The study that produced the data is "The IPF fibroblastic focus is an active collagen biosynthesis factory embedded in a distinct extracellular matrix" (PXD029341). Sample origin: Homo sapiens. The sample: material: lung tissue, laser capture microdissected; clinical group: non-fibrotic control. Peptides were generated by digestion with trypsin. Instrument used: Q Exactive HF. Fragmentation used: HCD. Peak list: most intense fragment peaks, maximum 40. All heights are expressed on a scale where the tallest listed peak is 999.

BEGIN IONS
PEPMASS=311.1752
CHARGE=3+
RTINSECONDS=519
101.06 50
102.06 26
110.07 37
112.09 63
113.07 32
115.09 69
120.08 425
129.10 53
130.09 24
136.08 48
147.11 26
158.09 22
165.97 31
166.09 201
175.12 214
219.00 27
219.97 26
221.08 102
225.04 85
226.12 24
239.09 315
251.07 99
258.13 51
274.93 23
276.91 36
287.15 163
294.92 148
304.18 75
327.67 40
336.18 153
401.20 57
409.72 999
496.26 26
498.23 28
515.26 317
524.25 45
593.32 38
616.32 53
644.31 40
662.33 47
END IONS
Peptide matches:
- LFRPNER, high, 98%
PTMs: none
Theoretical neutral mass: 930.5035 Da
Error: +0.2 ppm
Explained intensity: 57%
Cleavages seen: 4 of 6
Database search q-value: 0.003
Species: Homo sapiens
Measured neutral mass: 930.504 Da
Labelled peaks: 102.06 is immonium E | 112.09 is immonium R-NH3 | 120.08 is immonium F | 158.09 is y1-NH3 | 175.12 is y1 | 258.13 is y4^2 | 304.18 is int FR | 327.67 is y5-NH3^2 | 336.18 is y5^2 | 401.20 is y6-NH3^2 | 409.72 is y6^2 | 498.23 is y4-NH3 | 515.26 is y4